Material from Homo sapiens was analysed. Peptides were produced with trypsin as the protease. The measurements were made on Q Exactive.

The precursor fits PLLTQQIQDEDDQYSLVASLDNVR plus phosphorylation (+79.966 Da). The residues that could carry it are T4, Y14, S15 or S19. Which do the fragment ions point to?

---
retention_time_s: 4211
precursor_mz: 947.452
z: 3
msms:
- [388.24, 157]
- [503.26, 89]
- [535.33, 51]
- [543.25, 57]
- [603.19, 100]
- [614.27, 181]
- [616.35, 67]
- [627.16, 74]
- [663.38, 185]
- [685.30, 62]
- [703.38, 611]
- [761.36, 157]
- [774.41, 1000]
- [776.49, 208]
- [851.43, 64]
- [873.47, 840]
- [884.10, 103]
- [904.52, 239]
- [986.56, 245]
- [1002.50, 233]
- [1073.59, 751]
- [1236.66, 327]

PLLT(+79.97)QQIQDEDDQYSLVASLDNVR, modified at T4. With the modification on T4 there is a fit to b6 at 761.36, b8 at 1002.50 and y11 at 1236.66; with it on Y14 there is not. The evidence from b8 at 1002.50, y10 at 1073.59 and y11 at 1236.66 fits T4 and not S15. y7 at 774.41, y8 at 873.47 and y10 at 1073.59 can be explained by T4 but not by S19.

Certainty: 0.99
Explained peaks: y4 503.26 | b5-H3PO4 535.33 | y5 616.35 | b6-H3PO4 663.38 | y6 703.38 | b6 761.36 | y7 774.41 | y8 873.47 | b8-H3PO4 904.52 | y9 986.56 | b8 1002.50 | y10 1073.59 | y11 1236.66